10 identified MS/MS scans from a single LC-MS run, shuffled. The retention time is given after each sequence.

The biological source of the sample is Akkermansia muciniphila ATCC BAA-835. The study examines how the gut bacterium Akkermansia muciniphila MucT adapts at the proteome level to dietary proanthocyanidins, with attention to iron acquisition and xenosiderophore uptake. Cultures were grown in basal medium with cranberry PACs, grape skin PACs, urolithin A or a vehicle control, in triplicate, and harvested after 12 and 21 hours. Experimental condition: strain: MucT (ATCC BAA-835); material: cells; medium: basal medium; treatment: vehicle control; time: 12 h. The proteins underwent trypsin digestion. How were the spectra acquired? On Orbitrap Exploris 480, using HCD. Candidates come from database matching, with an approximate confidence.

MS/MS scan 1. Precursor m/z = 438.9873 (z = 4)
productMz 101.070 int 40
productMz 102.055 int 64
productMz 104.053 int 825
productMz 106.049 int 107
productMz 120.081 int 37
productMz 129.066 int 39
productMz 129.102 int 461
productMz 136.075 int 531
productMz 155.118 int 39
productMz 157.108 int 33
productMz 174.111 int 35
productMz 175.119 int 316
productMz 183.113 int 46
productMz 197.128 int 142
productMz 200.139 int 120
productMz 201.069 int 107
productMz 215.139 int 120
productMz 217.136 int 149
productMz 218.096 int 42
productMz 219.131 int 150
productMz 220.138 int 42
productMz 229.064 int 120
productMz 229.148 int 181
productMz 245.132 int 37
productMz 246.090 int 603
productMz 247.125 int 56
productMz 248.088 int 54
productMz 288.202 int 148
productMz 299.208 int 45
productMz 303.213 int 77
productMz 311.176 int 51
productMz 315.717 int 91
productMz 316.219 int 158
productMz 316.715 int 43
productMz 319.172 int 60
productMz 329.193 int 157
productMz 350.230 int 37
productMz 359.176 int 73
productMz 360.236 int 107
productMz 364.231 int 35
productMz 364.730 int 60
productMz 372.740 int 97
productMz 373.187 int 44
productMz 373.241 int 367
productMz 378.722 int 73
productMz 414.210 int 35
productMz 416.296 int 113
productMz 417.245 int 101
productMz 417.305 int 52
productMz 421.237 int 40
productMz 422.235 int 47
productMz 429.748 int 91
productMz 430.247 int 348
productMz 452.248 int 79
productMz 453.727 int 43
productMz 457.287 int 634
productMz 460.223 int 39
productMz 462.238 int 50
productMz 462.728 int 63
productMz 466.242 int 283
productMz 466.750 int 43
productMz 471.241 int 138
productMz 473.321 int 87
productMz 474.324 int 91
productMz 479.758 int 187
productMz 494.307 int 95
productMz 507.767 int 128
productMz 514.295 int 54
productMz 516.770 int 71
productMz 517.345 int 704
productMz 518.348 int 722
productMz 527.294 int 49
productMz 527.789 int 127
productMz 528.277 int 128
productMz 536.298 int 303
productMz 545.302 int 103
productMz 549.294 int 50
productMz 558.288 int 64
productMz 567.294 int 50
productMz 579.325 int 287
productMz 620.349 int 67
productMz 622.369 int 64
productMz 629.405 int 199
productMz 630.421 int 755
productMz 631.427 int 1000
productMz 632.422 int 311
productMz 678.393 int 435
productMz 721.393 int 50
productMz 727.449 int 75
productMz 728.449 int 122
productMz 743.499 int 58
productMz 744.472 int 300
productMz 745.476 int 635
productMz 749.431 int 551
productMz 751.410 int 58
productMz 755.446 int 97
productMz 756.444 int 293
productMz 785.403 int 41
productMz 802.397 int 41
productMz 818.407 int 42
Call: VKDRGMMLTTYPGRK
Match probability: 0.99
Fragment matches:
303.213  y2
360.236  y3
457.287  y4
229.148  y4 2+
620.349  y5
721.393  y6
818.407  b7
466.242  b8 2+
516.770  b9 2+
567.294  b10 2+
129.102  y1-H2O
507.767  b9-H2O 2+
558.288  b10-H2O 2+
104.053  imm(M)
136.075  imm(Y)
Another precursor seems to contribute: MNITIKR (2+), giving y1 175.119, b2 246.090, b3 359.176, y3 416.296, b4 460.223, y4 517.345, y6 744.472
RT: 13.9 min

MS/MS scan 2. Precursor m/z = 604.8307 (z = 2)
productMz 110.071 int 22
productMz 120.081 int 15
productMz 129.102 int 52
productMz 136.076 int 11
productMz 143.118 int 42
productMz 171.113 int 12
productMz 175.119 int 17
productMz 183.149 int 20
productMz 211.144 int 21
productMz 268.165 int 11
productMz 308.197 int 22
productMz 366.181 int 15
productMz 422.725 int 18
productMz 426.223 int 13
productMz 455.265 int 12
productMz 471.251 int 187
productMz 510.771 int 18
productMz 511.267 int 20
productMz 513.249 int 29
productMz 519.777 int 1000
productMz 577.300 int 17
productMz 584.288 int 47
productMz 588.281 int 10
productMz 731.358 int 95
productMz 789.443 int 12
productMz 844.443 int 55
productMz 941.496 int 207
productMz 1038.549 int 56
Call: GLPPLFASHGGR
Match probability: 0.99
Fragment matches:
175.119  y1
426.223  y4
513.249  y5
584.288  y6
731.358  y7
366.181  y7 2+
844.443  y8
422.725  y8 2+
941.496  y9
471.251  y9 2+
1038.549  y10
519.777  y10 2+
171.113  b2
268.165  b3
510.771  y10-H2O 2+
511.267  y10-NH3 2+
143.118  a2
183.149  internal-LP-CO
211.144  internal-LP
308.197  internal-LPP
455.265  internal-PPLF
110.071  imm(H)
120.081  imm(F)
RT: 26.3 min

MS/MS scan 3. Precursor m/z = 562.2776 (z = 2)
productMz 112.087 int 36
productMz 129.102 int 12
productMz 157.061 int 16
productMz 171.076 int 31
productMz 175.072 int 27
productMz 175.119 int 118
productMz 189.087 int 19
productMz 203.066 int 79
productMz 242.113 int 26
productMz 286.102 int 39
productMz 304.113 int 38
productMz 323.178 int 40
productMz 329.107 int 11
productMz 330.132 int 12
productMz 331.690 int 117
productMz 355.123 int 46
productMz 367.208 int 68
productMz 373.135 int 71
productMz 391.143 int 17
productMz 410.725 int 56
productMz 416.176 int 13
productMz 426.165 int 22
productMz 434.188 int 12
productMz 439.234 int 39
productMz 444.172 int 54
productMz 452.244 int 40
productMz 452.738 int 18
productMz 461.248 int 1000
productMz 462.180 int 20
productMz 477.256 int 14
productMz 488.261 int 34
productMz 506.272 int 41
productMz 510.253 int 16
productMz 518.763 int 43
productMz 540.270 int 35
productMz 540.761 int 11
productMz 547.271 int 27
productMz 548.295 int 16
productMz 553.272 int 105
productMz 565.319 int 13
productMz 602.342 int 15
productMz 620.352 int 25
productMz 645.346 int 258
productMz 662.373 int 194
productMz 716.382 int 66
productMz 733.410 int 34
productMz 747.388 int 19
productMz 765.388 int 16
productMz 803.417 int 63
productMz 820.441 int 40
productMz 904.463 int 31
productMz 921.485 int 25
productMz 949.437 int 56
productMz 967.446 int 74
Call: SDTSAPAYRR
Match probability: 0.99
Fragment matches:
175.119  y1
565.319  y4
662.373  y5
331.690  y5 2+
733.410  y6
367.208  y6 2+
820.441  y7
410.725  y7 2+
921.485  y8
461.248  y8 2+
518.763  y9 2+
203.066  b2
304.113  b3
391.143  b4
462.180  b5
949.437  b9
477.256  y3-NH3
548.295  y4-NH3
645.346  y5-NH3
323.178  y5-NH3 2+
716.382  y6-NH3
803.417  y7-NH3
904.463  y8-NH3
452.244  y8-H2O 2+
452.738  y8-NH3 2+
510.253  y9-NH3 2+
286.102  b3-H2O
373.135  b4-H2O
444.172  b5-H2O
175.072  a2
434.188  a5
553.272  precursor-H2O 2+
171.076  internal-TS-H2O
189.087  internal-TS
488.261  internal-PAYR
112.087  imm(R-NH3)
RT: 8.0 min

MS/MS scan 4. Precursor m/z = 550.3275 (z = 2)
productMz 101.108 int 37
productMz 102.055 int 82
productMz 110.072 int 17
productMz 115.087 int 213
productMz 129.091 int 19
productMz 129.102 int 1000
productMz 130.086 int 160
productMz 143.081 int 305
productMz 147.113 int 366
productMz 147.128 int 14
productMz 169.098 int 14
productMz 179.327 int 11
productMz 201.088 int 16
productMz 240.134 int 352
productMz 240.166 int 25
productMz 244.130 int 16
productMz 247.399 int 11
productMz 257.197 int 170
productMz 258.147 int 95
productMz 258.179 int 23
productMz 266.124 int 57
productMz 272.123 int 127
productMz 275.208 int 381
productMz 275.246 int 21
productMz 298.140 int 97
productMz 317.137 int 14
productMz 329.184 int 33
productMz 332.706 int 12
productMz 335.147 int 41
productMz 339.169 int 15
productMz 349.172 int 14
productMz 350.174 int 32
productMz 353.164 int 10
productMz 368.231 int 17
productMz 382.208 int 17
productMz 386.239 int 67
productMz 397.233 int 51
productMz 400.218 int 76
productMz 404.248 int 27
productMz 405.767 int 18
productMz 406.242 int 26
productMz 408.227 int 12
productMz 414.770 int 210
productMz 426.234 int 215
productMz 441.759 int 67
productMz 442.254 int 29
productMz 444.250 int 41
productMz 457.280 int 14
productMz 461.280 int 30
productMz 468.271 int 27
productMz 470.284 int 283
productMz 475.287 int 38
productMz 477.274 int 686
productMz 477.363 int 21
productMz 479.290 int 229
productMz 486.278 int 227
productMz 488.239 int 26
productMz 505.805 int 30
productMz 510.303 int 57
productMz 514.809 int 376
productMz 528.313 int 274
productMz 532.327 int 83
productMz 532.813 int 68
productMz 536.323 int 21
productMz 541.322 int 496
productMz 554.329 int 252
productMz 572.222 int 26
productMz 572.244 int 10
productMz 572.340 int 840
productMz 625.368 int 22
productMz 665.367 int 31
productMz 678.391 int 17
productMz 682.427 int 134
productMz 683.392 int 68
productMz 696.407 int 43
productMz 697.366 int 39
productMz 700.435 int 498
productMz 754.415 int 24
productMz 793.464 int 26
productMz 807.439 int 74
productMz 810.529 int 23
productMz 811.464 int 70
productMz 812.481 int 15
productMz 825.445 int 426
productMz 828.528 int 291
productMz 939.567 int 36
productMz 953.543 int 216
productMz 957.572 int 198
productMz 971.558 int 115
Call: AAEKKPAEKK
Match probability: 0.99
Fragment matches:
147.113  y1
275.208  y2
404.248  y3
475.287  y4
572.340  y5
700.435  y6
828.528  y7
414.770  y7 2+
957.572  y8
479.290  y8 2+
514.809  y9 2+
143.081  b2
272.123  b3
400.218  b4
528.313  b5
625.368  b6
696.407  b7
825.445  b8
953.543  b9
477.274  b9 2+
129.102  y1-H2O
130.086  y1-NH3
257.197  y2-H2O
258.179  y2-NH3
386.239  y3-H2O
457.280  y4-H2O
554.329  y5-H2O
682.427  y6-H2O
405.767  y7-H2O 2+
939.567  y8-H2O
470.284  y8-H2O 2+
505.805  y9-H2O 2+
382.208  b4-H2O
510.303  b5-H2O
678.391  b7-H2O
807.439  b8-H2O
468.271  b9-H2O 2+
115.087  a2
244.130  a3
541.322  precursor-H2O 2+
169.098  internal-PA
201.088  internal-AE
240.134  internal-EK-H2O
258.147  internal-EK
298.140  internal-PAE
329.184  internal-AEK
426.234  internal-KPAE
101.108  imm(K)
102.055  imm(E)
RT: 5.2 min

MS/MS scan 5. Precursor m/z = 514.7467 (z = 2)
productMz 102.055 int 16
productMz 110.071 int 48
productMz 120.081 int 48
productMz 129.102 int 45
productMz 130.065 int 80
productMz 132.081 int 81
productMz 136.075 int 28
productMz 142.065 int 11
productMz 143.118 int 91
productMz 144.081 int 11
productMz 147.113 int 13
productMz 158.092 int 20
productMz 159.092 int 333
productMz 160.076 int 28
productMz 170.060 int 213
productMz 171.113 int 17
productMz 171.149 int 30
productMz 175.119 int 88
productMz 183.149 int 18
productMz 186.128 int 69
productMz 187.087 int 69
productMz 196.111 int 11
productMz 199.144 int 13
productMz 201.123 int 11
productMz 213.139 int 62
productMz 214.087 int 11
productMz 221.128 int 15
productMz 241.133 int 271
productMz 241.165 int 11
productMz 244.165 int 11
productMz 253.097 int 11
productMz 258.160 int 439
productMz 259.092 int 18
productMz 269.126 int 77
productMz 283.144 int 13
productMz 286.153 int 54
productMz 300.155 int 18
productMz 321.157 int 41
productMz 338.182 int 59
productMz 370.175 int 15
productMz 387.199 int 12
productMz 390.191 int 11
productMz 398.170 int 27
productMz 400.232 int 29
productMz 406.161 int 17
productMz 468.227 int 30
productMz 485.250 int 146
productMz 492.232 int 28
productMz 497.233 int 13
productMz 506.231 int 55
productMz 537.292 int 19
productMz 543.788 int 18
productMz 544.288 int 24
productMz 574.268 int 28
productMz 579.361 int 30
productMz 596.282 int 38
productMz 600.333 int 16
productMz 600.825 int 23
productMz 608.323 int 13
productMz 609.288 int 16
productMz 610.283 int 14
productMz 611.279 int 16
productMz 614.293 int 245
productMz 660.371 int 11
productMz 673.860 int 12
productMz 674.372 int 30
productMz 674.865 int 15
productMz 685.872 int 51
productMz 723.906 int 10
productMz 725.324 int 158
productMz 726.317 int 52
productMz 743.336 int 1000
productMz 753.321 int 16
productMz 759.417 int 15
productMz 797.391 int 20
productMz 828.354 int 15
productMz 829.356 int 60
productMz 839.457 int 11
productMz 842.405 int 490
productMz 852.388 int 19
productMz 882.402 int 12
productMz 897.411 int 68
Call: WVEEFYR
Match probability: 0.99
Fragment matches:
175.119  y1
338.182  y2
485.250  y3
614.293  y4
743.336  y5
842.405  y6
286.153  b2
158.092  y1-NH3
321.157  y2-NH3
468.227  y3-NH3
596.282  y4-H2O
725.324  y5-H2O
258.160  a2
387.199  a3
506.231  precursor-NH3 2+
259.092  internal-EE
406.161  internal-EEF
102.055  imm(E)
120.081  imm(F)
136.075  imm(Y)
159.092  imm(W)
RT: 28.8 min

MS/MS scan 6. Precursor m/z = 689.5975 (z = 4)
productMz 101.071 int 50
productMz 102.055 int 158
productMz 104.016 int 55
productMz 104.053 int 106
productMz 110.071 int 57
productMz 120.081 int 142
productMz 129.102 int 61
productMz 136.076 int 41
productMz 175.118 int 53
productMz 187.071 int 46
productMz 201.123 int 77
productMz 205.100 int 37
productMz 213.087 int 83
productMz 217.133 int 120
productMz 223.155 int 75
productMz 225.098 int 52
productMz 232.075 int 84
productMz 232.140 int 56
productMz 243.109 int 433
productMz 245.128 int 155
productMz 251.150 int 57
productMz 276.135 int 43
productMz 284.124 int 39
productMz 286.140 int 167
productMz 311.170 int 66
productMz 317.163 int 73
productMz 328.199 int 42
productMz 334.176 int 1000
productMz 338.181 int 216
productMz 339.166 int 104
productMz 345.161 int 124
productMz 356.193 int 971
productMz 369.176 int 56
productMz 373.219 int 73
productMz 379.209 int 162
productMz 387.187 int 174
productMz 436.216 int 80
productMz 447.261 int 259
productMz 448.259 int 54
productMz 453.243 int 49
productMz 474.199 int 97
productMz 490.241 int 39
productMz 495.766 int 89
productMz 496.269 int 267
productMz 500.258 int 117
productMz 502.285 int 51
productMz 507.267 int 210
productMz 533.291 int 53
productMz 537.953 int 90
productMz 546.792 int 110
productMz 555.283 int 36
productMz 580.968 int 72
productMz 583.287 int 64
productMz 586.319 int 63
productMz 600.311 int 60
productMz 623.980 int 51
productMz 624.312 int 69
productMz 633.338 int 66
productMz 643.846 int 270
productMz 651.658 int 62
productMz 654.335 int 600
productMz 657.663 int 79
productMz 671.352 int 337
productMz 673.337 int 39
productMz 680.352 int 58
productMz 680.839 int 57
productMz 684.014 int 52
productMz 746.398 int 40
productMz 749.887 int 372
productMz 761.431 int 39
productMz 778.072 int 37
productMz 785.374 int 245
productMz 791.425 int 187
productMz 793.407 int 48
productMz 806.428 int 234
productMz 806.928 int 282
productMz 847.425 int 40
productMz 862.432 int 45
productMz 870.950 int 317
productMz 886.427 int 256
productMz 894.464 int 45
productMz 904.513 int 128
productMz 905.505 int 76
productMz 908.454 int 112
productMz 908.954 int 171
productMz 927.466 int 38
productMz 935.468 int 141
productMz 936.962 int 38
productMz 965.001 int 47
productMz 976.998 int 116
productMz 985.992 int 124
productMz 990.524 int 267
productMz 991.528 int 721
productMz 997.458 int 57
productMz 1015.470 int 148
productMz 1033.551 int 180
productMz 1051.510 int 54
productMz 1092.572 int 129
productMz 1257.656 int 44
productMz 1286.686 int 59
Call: RLEAYKKNPADPDLEETMFQFGR
Match probability: 0.99
Fragment matches:
175.118  y1
232.140  y2
379.209  y3
507.267  y4
654.335  y5
785.374  y6
886.427  y7
1015.470  y8
633.338  b5
761.431  b6
502.285  b8 2+
1286.686  b11
643.846  b11 2+
749.887  b13 2+
500.258  b13 3+
806.428  b14 2+
537.953  b14 3+
870.950  b15 2+
580.968  b15 3+
935.468  b16 2+
623.980  b16 3+
985.992  b17 2+
657.663  b17 3+
1051.510  b18 2+
490.241  y4-NH3
997.458  y8-H2O
453.243  b4-NH3
862.432  b15-NH3 2+
976.998  b17-H2O 2+
284.124  internal-PAD
101.071  imm(Q)
102.055  imm(E)
104.053  imm(M)
120.081  imm(F)
136.076  imm(Y)
624.312  b16 3+ isotope
806.928  b14 2+ isotope
Another precursor seems to contribute: ADVTPFNVGDTIK (2+), giving b2 187.071, b3 286.140, b4 387.187, y5 533.291, y7 746.398, y9 990.524
RT: 30.0 min

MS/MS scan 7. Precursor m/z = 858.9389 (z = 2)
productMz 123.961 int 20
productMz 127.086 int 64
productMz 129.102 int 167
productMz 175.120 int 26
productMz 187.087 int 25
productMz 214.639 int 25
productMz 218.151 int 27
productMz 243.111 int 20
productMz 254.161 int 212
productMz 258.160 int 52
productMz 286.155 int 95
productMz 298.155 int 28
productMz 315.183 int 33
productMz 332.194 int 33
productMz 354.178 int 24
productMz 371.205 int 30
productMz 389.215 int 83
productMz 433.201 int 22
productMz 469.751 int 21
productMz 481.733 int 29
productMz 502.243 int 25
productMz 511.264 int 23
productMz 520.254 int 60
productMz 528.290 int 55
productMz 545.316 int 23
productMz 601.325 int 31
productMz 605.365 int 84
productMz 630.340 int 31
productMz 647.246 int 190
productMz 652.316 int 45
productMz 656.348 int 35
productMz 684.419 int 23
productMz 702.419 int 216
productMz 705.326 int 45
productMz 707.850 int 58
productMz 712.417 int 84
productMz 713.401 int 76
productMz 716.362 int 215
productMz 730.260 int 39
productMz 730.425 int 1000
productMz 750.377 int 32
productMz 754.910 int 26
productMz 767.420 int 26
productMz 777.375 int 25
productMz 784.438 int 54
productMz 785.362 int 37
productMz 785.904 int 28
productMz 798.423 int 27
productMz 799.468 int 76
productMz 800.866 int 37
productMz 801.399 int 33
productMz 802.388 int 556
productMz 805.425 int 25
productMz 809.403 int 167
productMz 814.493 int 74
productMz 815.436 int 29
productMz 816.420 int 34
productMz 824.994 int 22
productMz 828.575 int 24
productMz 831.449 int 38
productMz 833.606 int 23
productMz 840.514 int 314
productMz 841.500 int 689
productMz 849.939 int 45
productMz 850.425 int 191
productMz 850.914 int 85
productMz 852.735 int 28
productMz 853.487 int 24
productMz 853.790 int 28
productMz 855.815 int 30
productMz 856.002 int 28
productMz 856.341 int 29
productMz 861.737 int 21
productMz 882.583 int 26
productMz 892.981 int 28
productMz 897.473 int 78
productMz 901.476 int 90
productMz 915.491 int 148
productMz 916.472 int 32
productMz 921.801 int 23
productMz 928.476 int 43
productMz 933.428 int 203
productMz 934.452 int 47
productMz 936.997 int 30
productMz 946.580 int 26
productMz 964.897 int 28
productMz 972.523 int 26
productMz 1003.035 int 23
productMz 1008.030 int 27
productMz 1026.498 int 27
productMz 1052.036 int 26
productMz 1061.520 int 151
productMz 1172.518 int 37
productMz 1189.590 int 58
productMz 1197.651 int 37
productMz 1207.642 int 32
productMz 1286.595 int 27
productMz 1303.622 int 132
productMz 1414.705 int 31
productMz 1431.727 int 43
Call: VWKNQKMPGQMGNAK
Match probability: 0.99
Fragment matches:
218.151  y2
332.194  y3
389.215  y4
520.254  y5
705.326  y7
802.388  y8
933.428  y9
1061.520  y10
1189.590  y11
1303.622  y12
652.316  y12 2+
1431.727  y13
716.362  y13 2+
809.403  y14 2+
286.155  b2
528.290  b4
656.348  b5
784.438  b6
915.491  b7
750.377  b13 2+
129.102  y1-H2O
371.205  y4-H2O
785.362  y8-NH3
1286.595  y12-NH3
1414.705  y13-NH3
707.850  y13-NH3 2+
511.264  b4-NH3
767.420  b6-NH3
897.473  b7-H2O
777.375  b14-NH3 2+
258.160  a2
849.939  precursor-H2O 2+
850.425  precursor-NH3 2+
243.111  internal-GNA
502.243  internal-NQKM
RT: 12.3 min

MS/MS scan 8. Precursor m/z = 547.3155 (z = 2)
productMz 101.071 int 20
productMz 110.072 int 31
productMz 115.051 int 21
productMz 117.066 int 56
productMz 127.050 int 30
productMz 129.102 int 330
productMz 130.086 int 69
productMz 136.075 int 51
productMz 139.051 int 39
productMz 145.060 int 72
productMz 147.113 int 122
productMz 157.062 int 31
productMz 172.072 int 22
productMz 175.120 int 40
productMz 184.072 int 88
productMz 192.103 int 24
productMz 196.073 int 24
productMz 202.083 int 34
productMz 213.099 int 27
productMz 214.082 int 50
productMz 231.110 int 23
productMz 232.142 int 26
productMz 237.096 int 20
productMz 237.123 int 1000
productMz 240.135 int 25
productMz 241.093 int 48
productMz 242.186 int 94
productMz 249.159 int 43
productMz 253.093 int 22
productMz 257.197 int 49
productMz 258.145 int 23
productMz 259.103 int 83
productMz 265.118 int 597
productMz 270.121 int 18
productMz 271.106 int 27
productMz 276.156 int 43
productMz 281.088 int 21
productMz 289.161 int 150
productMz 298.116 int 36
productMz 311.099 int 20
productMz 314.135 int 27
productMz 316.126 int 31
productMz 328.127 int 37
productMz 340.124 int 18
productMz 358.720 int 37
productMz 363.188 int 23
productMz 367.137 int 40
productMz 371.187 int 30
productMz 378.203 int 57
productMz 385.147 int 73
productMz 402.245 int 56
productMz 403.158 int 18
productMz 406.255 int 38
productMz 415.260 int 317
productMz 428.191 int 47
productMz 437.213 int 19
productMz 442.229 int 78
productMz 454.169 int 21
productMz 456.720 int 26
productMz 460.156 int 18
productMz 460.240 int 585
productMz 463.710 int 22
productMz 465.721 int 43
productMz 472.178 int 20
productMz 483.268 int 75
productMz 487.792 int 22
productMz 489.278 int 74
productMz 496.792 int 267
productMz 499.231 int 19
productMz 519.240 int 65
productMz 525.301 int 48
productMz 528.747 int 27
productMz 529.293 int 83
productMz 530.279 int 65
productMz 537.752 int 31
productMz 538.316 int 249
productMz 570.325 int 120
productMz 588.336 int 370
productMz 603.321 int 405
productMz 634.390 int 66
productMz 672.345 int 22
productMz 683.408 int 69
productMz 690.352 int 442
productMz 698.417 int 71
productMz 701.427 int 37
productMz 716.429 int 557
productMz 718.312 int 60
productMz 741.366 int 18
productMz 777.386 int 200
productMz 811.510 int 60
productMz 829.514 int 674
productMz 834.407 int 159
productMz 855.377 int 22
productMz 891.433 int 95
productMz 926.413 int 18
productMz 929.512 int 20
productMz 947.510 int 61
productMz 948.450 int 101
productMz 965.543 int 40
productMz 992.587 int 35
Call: TYIKKPSEK
Match probability: 0.99
Fragment matches:
147.113  y1
276.156  y2
363.188  y3
460.240  y4
588.336  y5
716.429  y6
358.720  y6 2+
829.514  y7
415.260  y7 2+
496.792  y8 2+
265.118  b2
378.203  b3
634.390  b5
947.510  b8
129.102  y1-H2O
130.086  y1-NH3
258.145  y2-H2O
442.229  y4-H2O
570.325  y5-H2O
698.417  y6-H2O
811.510  y7-H2O
406.255  y7-H2O 2+
487.792  y8-H2O 2+
929.512  b8-H2O
237.123  a2
538.316  precursor-H2O 2+
242.186  internal-IK
257.197  internal-KK
314.135  internal-PSE
136.075  imm(Y)
RT: 7.5 min

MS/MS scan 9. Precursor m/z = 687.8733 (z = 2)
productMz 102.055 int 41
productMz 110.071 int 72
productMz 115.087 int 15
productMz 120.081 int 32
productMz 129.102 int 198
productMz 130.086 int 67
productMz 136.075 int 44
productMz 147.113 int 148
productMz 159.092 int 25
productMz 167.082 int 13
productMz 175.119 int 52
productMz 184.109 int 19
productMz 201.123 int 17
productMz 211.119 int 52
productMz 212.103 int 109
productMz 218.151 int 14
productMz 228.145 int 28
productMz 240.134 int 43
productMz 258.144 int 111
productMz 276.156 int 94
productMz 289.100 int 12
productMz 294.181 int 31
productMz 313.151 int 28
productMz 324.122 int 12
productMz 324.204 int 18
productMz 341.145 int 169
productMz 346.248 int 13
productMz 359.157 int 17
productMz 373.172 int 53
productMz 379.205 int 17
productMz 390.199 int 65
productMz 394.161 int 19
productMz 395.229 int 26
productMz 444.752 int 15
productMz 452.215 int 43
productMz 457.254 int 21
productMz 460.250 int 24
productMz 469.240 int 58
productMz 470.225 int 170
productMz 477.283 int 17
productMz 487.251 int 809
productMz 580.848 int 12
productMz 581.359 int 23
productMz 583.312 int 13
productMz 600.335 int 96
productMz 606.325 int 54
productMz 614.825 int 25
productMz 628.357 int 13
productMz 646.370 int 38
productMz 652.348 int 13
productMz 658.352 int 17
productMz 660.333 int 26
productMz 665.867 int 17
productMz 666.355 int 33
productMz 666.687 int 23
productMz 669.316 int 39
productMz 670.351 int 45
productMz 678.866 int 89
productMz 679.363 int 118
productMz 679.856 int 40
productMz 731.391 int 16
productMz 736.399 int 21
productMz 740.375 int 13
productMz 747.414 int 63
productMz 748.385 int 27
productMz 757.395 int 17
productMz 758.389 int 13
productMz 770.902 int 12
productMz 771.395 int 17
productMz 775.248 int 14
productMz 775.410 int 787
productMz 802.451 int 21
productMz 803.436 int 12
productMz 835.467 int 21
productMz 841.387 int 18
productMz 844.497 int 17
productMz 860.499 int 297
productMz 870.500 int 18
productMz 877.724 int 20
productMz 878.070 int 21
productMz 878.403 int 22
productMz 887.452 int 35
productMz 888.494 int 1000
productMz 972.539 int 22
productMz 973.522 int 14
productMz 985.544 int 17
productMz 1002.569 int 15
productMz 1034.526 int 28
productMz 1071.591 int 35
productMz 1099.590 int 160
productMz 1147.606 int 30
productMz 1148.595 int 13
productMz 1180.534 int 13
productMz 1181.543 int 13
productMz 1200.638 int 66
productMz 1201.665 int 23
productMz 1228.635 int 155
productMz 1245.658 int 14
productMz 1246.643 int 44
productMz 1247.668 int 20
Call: ARLFGTEIPNEK
Match probability: 0.99
Fragment matches:
147.113  y1
276.156  y2
390.199  y3
487.251  y4
600.335  y5
887.452  y8
1034.526  y9
1147.606  y10
652.348  y11 2+
228.145  b2
646.370  b6
775.410  b7
888.494  b8
444.752  b8 2+
985.544  b9
1099.590  b10
1228.635  b11
614.825  b11 2+
129.102  y1-H2O
130.086  y1-NH3
258.144  y2-H2O
373.172  y3-NH3
469.240  y4-H2O
470.225  y4-NH3
583.312  y5-NH3
211.119  b2-NH3
324.204  b3-NH3
628.357  b6-H2O
757.395  b7-H2O
758.389  b7-NH3
379.205  b7-H2O 2+
747.414  a7
860.499  a8
1071.591  a10
1200.638  a11
678.866  precursor-H2O 2+
679.363  precursor-NH3 2+
184.109  internal-PN-CO
212.103  internal-PN
341.145  internal-PNE
102.055  imm(E)
120.081  imm(F)
Another precursor seems to contribute: VEDRTFICSEKEEDAGPTNHWADPVEMKAK (5+), giving y2 218.151, y3 346.248, y4 477.283, y5 606.325, y7 802.451, b10 1180.534
RT: 24.6 min

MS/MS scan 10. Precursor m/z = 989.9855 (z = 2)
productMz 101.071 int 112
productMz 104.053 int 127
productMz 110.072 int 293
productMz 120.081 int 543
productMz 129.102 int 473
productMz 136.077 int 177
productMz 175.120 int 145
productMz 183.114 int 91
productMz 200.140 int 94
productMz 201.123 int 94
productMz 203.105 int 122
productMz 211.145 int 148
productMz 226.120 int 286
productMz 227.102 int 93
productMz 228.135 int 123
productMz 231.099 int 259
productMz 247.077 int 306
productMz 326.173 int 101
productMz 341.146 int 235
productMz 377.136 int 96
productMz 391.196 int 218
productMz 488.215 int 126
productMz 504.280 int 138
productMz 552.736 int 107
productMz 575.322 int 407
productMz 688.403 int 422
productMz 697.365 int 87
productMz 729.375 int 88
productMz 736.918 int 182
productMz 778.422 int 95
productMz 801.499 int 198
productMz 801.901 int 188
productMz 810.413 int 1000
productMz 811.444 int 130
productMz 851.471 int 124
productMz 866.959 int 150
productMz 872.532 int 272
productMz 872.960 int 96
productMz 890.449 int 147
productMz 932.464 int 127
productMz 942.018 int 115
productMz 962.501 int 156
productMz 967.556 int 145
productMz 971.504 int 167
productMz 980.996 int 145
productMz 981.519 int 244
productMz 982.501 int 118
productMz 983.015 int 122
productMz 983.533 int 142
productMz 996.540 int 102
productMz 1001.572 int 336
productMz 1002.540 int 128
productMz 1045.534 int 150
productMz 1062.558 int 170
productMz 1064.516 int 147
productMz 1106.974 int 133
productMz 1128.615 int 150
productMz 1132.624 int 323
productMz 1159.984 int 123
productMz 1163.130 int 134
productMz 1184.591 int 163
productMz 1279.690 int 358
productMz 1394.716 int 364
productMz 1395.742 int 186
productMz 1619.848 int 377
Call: MDIPQDFMEAILALRTD
Match probability: 0.99
Fragment matches:
391.196  y3
504.280  y4
575.322  y5
688.403  y6
801.499  y7
872.532  y8
1001.572  y9
1132.624  y10
1279.690  y11
1394.716  y12
1619.848  y14
810.413  y14 2+
866.959  y15 2+
247.077  b2
872.960  b15 2+
801.901  y14-NH3 2+
980.996  precursor-H2O 2+
211.145  internal-IP
226.120  internal-PQ
326.173  internal-DIP
341.146  internal-PQD
488.215  internal-PQDF
101.071  imm(Q)
104.053  imm(M)
120.081  imm(F)
RT: 56.5 min